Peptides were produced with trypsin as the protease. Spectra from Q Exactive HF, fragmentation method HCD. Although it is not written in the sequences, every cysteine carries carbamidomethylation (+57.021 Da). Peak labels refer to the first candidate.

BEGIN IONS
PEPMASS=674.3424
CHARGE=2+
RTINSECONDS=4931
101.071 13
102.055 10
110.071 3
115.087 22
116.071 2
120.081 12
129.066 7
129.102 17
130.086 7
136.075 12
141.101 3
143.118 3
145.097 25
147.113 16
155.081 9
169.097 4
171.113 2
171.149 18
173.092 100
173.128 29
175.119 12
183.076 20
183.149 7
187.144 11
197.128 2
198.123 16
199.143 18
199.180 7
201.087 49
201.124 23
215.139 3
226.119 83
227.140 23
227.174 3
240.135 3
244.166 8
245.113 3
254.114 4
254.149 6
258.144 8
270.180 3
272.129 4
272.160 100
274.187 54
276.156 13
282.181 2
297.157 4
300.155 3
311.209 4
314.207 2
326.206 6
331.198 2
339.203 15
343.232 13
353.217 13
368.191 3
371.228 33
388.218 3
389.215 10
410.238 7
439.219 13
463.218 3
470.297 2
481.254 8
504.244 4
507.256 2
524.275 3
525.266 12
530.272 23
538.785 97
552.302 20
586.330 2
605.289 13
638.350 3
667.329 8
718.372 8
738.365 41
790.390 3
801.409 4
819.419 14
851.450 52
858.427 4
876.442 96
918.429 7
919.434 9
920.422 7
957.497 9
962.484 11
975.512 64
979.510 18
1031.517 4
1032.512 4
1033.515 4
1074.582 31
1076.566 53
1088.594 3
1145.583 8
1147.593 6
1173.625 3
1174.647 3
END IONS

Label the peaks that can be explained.
mz,ion
147.11,y1
276.16,y2
439.22,y3
552.30,y4
667.33,y5
738.37,y6
851.45,y7
979.51,y8
1076.57,y9
538.79,y9 2+
1147.59,y10
201.09,b2
129.10,y1-H2O
130.09,y1-NH3
258.14,y2-H2O
962.48,y8-NH3
481.25,y8-H2O 2+
530.27,y9-NH3 2+
183.08,b2-H2O
254.11,b3-H2O
102.06,a1
173.09,a2
240.14,AAP internal
297.16,APQ internal
300.16,IAD internal
339.20,PQI internal
368.19,AAPQ internal
410.24,APQI internal
463.22,ADLY internal
525.27,PQIAD internal
638.35,PQIADL internal
101.07,imm(Q)
136.08,imm(Y)

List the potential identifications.
#1 EAAPQIADLYEK [very strong, 99%]
Probable second peptide in the scan: TVIIEQSWGSPK [z=2] - b2 201.12, y2 244.17, b3 314.21, y3 331.20, y4 388.22, y8 918.43, y9 1031.52